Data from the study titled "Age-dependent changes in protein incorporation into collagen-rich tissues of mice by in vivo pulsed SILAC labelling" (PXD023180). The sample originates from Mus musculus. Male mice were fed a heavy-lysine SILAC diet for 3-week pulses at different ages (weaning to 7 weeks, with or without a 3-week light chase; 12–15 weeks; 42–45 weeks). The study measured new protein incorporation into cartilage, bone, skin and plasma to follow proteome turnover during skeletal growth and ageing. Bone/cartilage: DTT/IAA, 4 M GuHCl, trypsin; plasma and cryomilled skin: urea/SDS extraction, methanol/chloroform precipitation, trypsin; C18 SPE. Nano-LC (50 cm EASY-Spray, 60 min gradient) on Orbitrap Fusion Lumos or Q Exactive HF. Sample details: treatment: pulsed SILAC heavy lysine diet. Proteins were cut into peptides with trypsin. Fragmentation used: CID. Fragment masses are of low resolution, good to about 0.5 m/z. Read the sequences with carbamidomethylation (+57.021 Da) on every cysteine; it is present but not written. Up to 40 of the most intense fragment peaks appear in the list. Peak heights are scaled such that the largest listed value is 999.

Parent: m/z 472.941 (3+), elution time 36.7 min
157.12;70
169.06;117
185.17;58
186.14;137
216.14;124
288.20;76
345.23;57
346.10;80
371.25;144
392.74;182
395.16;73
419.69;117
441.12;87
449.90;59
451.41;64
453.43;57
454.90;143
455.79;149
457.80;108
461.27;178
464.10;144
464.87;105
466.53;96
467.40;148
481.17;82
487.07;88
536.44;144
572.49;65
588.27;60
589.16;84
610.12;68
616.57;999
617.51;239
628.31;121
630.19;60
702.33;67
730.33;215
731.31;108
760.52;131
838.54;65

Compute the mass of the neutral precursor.
1415.801 Da, found by subtracting 1.00728 from the m/z and multiplying the difference by 3.

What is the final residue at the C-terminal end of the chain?
Lysine, i.e. K.

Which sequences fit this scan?
GQCVK(+6.02)PLFGAVTK(+6.02)
How sure: 0.99

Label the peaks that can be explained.
169.06 (b2-NH3), 186.14 (b2), 346.10 (b3), 371.25 (y7++), 395.16 (b7++), 419.69 (y8++), 481.17 (y5), 487.07 (y9++), 536.44 (y10++), 616.57 (y11++), 628.31 (y6), 838.54 (y8)